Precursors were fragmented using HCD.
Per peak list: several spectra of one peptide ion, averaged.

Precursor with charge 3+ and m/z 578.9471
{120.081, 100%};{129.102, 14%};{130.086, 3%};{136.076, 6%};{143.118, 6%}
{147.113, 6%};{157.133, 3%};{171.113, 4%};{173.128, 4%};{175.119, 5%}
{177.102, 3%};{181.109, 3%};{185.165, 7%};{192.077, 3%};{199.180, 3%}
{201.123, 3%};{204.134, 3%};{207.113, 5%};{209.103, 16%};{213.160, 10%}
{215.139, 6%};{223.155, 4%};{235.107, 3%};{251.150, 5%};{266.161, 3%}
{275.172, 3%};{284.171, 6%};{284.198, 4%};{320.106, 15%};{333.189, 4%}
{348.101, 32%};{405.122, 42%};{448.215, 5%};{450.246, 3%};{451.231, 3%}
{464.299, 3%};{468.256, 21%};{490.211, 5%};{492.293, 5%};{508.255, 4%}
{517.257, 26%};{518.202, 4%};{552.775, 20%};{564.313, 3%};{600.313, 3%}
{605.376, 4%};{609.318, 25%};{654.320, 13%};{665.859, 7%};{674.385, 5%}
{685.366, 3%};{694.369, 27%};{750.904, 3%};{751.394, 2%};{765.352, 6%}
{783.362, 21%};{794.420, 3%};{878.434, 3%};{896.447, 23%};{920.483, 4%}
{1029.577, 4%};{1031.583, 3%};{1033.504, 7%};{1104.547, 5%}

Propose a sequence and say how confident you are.
C[Pyro-carbamidomethyl]GFGLIAHIEGEPSHK, confident

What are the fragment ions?
F immonium = 120.081, y1-H2O = 129.102, y1-NH3 = 130.086, int. GL-CO = 143.118, y1 = 147.113, int. GL = 171.113, y3-H2O²⁺ = 177.102, int. AH-CO = 181.109, int. AH = 209.103, int. HI-CO = 223.155, int. HI = 251.150, y2-H2O = 266.161, y2 = 284.171, int. GLI = 284.198, a3 = 320.106, b3 = 348.101, b4 = 405.122, y4-H2O = 450.246, y4-NH3 = 451.231, y4 = 468.256, a5 = 490.211, y9-H2O²⁺ = 508.255, y9²⁺ = 517.257, b5 = 518.202, y10²⁺ = 552.775, y11-H2O²⁺ = 600.313, y11²⁺ = 609.318, y6 = 654.320, y12²⁺ = 665.859, y13-H2O²⁺ = 685.366, y13²⁺ = 694.369, y7-H2O = 765.352, y7 = 783.362, y8-H2O = 878.434, y8 = 896.447, y9 = 1033.504, y10 = 1104.547